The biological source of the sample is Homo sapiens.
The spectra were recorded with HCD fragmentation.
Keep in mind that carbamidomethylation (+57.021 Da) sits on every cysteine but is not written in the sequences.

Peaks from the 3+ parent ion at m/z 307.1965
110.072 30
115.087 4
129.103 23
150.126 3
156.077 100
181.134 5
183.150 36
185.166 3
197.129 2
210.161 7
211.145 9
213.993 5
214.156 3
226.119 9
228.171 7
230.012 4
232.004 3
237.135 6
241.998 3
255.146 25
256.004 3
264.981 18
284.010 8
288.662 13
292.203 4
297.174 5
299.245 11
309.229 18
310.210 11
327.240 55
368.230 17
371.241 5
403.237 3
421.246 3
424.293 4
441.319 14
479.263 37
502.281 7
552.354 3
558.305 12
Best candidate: KVVPQLVH
Chance of being right: 99%
Chemical formula: C43H74N12O10 | Calculated monoisotopic mass: 918.5651 Da | Mass error: +2.8 ppm | Backbone bonds with an ion: 6 of 7 | Taxon: Homo sapiens | Neutral mass: 918.568 Da | Residues whose order the peaks leave open: K1-V2
Peak identities: 110.072 (immonium H); 156.077 (y1); 197.129 (VP internal); 210.161 (b2-H2O); 211.145 (b2-NH3); 226.119 (PQ internal); 228.171 (b2); 237.135 (y2-H2O); 255.146 (y2); 288.662 (y5-NH3++); 297.174 (y5++); 299.245 (a3); 309.229 (b3-H2O); 310.210 (b3-NH3); 327.240 (b3); 368.230 (y3); 424.293 (b4); 479.263 (y4-NH3); 552.354 (b5)